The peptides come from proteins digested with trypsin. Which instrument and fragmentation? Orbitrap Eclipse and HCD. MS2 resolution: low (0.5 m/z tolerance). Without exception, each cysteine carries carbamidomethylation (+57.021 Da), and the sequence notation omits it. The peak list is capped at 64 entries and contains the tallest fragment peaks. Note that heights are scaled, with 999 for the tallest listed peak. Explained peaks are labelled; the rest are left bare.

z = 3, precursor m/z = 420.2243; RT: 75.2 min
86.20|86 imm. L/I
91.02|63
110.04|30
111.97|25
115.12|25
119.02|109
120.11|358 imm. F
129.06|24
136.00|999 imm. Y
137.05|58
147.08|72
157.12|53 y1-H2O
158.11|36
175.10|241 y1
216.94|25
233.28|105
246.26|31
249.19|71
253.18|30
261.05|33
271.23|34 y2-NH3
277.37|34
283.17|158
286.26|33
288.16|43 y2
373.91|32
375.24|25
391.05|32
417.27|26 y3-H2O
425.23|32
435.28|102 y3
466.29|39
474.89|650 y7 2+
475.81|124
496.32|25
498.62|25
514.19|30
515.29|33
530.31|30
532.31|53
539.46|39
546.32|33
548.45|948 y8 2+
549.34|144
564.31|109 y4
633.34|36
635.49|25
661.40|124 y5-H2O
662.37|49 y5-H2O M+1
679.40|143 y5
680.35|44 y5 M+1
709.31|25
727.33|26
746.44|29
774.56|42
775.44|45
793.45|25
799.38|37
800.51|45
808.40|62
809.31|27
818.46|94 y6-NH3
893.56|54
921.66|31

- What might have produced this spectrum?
  YFIRDEFLR
Confidence: 90%
Other contenders: NRLETPMELR [5%]
Different peptides fit this precursor.

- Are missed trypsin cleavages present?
  1 (after R4).

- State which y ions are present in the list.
  y1, y2, y3, y4, y5, y7 and y8.